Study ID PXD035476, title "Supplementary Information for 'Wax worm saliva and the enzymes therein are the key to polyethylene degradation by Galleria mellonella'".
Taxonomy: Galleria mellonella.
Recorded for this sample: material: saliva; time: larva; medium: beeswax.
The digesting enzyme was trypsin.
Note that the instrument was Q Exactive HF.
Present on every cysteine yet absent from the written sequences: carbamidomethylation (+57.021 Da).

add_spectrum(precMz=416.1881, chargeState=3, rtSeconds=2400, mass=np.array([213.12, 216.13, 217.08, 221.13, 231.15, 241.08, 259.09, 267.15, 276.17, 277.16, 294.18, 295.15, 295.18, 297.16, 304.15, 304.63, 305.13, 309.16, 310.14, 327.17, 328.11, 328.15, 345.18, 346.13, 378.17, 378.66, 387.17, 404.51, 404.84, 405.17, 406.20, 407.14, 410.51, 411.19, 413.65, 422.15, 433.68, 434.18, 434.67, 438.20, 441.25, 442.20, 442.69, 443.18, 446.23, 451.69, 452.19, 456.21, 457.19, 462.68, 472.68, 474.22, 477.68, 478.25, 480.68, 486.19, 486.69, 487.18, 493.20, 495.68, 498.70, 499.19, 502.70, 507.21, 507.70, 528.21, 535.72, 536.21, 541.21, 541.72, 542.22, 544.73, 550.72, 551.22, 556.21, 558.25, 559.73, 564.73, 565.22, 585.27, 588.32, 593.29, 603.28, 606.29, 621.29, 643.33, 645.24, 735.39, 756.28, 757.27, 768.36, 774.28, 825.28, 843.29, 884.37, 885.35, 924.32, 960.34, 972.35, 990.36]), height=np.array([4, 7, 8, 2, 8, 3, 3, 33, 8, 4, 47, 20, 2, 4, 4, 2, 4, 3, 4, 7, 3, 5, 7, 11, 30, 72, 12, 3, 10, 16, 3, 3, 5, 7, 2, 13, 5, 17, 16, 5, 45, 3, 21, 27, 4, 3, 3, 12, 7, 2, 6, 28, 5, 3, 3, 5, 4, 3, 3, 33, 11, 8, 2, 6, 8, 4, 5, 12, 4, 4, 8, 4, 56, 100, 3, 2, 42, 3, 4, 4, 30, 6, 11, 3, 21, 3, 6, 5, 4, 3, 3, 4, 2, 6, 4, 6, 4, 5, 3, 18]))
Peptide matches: {"KSEEFFFFK and a calcium ion in place of two protons (+37.947 Da), position not fixed by the fragments": 0.90}
Protein match: Arylphorin (LOC113516268, Q24995)
Residues: 572-580
Protein's organism: Galleria mellonella
Ions assigned:
ion	m/z
b2+	216.13
internal-SE	217.08
y3++	221.13
internal-FF-CO	267.15
y2-H2O+	276.17
y2-NH3+	277.16
y2+	294.18
internal-FF	295.15
b3-H2O+	327.17
b3-NH3+	328.15
b3+	345.18
precursor-NH3+++	410.51
y3+	441.25
y6-H2O++	442.69
y6-NH3++	443.18
y6++	451.69
y7-H2O++	507.21
y7-NH3++	507.70
b8-H2O++	541.72
b8-NH3++	542.22
b8++	550.72
y8-NH3++	551.22
y8++	559.73
y4+	588.32
y5+	735.39
y6-H2O+	884.37
y6-NH3+	885.35